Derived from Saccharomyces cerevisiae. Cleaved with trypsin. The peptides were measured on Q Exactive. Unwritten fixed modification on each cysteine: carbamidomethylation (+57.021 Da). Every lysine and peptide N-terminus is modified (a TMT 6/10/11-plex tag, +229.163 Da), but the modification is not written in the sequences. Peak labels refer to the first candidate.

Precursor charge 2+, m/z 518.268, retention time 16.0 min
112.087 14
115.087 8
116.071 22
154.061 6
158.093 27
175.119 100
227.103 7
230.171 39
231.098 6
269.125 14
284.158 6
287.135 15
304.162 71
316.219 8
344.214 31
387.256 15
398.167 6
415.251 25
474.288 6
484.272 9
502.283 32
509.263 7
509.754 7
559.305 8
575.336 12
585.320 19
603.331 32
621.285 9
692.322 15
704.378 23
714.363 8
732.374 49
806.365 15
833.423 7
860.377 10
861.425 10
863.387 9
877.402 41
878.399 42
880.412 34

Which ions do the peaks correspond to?
y_1+ +R 175.119 | y_2+ +E 304.162 | y_5+ +STE 621.285 | y_6+ +A 692.322 | b_1+ +N 344.214 | b_2+ +A 415.251 | b_3+ +S 502.283 | b_4+ +T 603.331 | b_5+ +E 732.374 | y_1-NH3+ 158.093 | y_2-NH3+ 287.135 | b_3-H2O+ 484.272 | b_4-H2O+ 585.320 | b_5-H2O+ 714.363 | a_1+ 316.219 | a_2+ 387.256 | a_3+ 474.288 | a_4+ 575.336 | a_5+ 704.378 | precursor-H2O++ 509.263 | precursor-NH3++ 509.754 | int(TE) 231.098 | imm(R-NH3) 112.087 | intact tag 230.171

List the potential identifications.
NASTEER
Certainty: high

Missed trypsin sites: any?
No missed cleavages.

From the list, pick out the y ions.
y1, y2, y5 and y6.

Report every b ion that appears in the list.
b1, b2, b3, b4 and b5.